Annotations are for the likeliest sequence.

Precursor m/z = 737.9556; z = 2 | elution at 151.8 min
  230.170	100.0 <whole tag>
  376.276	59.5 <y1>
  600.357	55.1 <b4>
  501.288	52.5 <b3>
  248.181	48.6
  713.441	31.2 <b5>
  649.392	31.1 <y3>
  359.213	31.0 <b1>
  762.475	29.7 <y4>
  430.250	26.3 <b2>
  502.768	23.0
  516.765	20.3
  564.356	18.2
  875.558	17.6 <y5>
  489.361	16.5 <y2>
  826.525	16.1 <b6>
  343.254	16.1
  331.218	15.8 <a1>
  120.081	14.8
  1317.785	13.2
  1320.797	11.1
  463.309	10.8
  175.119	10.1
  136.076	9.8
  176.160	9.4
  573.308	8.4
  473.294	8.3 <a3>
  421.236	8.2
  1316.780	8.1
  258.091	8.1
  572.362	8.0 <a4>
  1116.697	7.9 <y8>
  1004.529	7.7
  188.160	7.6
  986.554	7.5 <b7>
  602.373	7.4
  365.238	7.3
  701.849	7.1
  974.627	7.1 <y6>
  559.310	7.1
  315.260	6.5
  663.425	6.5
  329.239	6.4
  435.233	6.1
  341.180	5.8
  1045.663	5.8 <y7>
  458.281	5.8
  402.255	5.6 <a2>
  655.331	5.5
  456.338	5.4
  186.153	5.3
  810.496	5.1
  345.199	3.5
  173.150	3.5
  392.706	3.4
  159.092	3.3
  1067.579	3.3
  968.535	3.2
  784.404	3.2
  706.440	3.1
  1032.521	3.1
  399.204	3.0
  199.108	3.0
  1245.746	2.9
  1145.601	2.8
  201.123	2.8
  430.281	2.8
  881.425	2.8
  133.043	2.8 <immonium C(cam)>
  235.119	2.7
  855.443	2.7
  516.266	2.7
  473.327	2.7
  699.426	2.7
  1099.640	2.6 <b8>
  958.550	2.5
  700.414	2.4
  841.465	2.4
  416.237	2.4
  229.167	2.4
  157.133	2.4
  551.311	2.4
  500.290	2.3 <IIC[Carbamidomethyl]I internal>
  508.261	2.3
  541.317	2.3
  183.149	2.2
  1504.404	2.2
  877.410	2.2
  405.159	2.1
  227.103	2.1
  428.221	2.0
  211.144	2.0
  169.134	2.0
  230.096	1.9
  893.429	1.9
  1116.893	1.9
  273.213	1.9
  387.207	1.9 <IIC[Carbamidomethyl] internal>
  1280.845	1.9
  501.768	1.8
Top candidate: [TMT6plex]-EAAVIIC[Carbamidomethyl]IK[TMT6plex] (confidence 0.99)
Mods: a TMT 6/10/11-plex tag on the N-terminus, carbamidomethylation on C7 and a TMT 6/10/11-plex tag on K9
Chemical formula: C61[13C]8H121N13[15N]2O17S
Calculated monoisotopic mass: 1473.8995 Da
Explained intensity: 54%
Backbone bonds with an ion: 8 of 8
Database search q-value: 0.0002
Protein: Telomeric repeat-binding factor 2 (TERF2, Q15554)
Protein's organism: Homo sapiens
Precursor neutral mass: 1473.897 Da

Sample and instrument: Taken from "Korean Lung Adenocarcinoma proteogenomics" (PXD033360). In terms of species, the sample is from Homo sapiens. Sample details: material: lung tissue; clinical group: never-smoker lung adenocarcinoma without EGFR or ALK alteration; extract: tryptic peptides, high-pH reversed-phase fraction, global proteome; fraction: 9. Proteolytic enzyme: trypsin. Instrument and fragmentation method: Q Exactive, HCD.